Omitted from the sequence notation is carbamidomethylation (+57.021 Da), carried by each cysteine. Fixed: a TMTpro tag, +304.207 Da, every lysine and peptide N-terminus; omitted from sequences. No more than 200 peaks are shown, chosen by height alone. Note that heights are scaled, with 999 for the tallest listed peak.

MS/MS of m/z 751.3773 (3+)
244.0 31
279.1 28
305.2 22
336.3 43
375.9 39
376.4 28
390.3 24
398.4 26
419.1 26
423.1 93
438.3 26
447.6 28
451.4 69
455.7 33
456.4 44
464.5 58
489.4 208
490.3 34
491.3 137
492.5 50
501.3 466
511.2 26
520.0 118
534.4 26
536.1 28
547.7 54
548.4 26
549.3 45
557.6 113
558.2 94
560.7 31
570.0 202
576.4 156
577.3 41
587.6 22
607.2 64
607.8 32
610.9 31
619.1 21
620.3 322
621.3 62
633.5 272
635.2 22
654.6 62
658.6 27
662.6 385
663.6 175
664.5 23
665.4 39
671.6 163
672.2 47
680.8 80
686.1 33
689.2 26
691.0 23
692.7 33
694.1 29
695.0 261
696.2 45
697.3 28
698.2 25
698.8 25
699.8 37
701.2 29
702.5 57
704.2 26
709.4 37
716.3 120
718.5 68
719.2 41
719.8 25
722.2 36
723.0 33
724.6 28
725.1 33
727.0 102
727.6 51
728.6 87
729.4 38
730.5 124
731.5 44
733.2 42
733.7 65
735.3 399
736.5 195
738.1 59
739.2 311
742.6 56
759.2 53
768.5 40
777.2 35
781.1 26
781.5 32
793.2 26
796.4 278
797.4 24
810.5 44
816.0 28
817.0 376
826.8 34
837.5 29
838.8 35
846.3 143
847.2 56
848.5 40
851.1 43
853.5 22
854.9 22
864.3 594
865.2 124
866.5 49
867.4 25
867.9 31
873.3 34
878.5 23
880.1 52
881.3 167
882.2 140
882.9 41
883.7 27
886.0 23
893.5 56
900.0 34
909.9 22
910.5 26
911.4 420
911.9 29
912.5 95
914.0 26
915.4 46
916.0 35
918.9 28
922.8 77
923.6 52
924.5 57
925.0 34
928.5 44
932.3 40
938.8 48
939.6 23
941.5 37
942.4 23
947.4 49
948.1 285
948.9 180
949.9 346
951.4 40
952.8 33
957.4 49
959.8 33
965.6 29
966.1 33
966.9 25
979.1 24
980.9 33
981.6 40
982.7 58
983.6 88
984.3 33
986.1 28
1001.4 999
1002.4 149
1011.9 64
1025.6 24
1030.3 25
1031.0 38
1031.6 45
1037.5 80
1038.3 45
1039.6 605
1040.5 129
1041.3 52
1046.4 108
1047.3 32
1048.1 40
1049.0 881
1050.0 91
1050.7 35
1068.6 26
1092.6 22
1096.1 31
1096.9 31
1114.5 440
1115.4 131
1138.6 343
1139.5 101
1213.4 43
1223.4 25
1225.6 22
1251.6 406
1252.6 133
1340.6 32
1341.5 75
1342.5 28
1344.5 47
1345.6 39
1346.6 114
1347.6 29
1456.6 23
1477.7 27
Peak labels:
m/z 390.3: y3
m/z 491.3: y4
m/z 620.3: y5
m/z 735.3: y6
m/z 864.3: y7
m/z 1001.4: y8
m/z 501.3: y8^2
m/z 1114.5: y9
m/z 557.6: y9^2
m/z 1341.5: y11
m/z 671.6: y11^2
m/z 1456.6: y12
m/z 489.4: b2
m/z 576.4: b3
m/z 633.5: b4
m/z 796.4: b5
m/z 911.4: b6
m/z 1138.6: b8
m/z 570.0: b8^2
m/z 1251.6: b9
m/z 695.0: b10^2
m/z 817.0: b12^2
m/z 881.3: b13^2
m/z 846.3: y7-H2O
m/z 548.4: a3
m/z 1039.6: b16^2 or b7
m/z 490.3: b2 isotope
m/z 492.5: y4 isotope
m/z 577.3: b3 isotope
m/z 621.3: y5 isotope
m/z 797.4: b5 isotope
m/z 847.2: y7-H2O isotope
m/z 865.2: y7 isotope
m/z 1002.4: y8 isotope
m/z 1115.4: y9 isotope
m/z 1139.5: b8 isotope
m/z 1252.6: b9 isotope
m/z 1342.5: y11 isotope
ID: ALSGYDQVLHEDETTNR
ID confidence: 99%
PTMs: only the fixed ones
Calculated monoisotopic mass: 2251.1041 Da
Precursor mass error: +2.6 ppm
Matched intensity: 48%
Backbone bonds with an ion: 12 of 16
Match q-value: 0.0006
Observed mass: 2251.110 Da
Specificity: one end was not made by the enzyme
Order not fixed by the main ion series: A1-L2, Q7-V8, T15-R17

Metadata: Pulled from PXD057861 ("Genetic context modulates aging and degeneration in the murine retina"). Biological source: Mus musculus. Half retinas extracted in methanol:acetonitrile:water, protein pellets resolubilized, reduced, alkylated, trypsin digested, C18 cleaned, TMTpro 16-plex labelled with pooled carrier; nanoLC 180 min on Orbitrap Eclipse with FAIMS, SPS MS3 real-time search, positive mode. Sample details: material: retina; mixed conditions: nine mouse strains at 4, 12 and 18 months, both sexes, plus pooled carrier channel. Digestion: trypsin. The fragmentation method was CID, and the measurements were made on Orbitrap Eclipse. Low-resolution MS/MS; allow 0.5 m/z on fragment masses.